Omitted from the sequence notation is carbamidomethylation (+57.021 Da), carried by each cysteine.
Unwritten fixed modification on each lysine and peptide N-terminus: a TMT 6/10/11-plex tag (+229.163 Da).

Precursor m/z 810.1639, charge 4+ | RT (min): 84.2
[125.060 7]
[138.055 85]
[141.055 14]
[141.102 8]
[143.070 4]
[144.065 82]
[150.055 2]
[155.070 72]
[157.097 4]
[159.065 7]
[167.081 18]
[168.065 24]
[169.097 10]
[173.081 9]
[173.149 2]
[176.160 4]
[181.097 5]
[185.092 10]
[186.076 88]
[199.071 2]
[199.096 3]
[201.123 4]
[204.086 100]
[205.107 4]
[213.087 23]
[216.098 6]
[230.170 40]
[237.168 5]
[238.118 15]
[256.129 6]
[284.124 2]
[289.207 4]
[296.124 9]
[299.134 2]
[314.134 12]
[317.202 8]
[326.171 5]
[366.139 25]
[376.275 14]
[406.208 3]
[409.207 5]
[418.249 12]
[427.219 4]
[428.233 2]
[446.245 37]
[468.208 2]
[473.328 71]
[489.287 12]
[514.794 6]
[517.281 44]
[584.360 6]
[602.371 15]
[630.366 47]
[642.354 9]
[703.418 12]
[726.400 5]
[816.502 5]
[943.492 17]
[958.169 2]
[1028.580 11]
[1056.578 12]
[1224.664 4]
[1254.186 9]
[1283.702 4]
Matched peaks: 376.275 (y_1 +K), 473.328 (y_2 +P), 237.168 (y_2 2+), 602.371 (y_3 +E), 703.418 (y_4 +T), 816.502 (y_5 +L), 1028.580 (y_7 +PD), 514.794 (y_7 2+), 1283.702 (y_10 +PSA), 642.354 (y_10 2+), 726.400 (y_12 2+ +PA), 317.202 (b_1 +S), 446.245 (b_2 +E), 517.281 (b_3 +A), 630.366 (b_4 +L), 943.492 (b_7 +PTD), 1056.578 (b_8 +L), 1224.664 (b_10 +PA), 584.360 (y_3-H2O), 428.233 (b_2-H2O), 289.207 (a_1), 418.249 (a_2), 489.287 (a_3), 138.055 (ox HexNAc fragment), 144.065 (ox HexNAc fragment), 168.065 (ox HexNAc-2H2O), 186.076 (ox HexNAc-H2O), 204.086 (ox HexNAc), 366.139 (ox HexHexNAc), 1254.186 (Y0 2+), 141.102 (PA-CO internal), 157.097 (PS-CO internal), 167.081 (PS-H2O internal), 169.097 (PA internal), 185.092 (PS internal), 213.087 (PD internal), 238.118 (APS-H2O internal), 256.129 (APS internal), 284.124 (APD internal), 296.124 (PTD-H2O internal), 314.134 (PTD internal), 326.171 (DLP internal), 427.219 (LPTD internal), 468.208 (PSAPD internal), 230.170 (cleaved tag)
Best hit: SEALPTDLPAPSAPDLTEPK plus O-linked sugar of composition HexNAc2Hex2 (+730.264 Da), site not determined (0.90)

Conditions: organism=Homo sapiens. Experimental condition: run type: fraction series; strain: HaCaT; material: keratinocyte cell line; extract: Jacalin lectin enriched desialylated O-glycopeptides; method: TMT10plex, Orbitrap Fusion, HCD/ETD; mixed conditions: wild type, GALNT1 knockout, GALNT2 knockout, GALNT3 knockout (three clones each); fraction: high pH fraction 4. Protein cleavage by trypsin.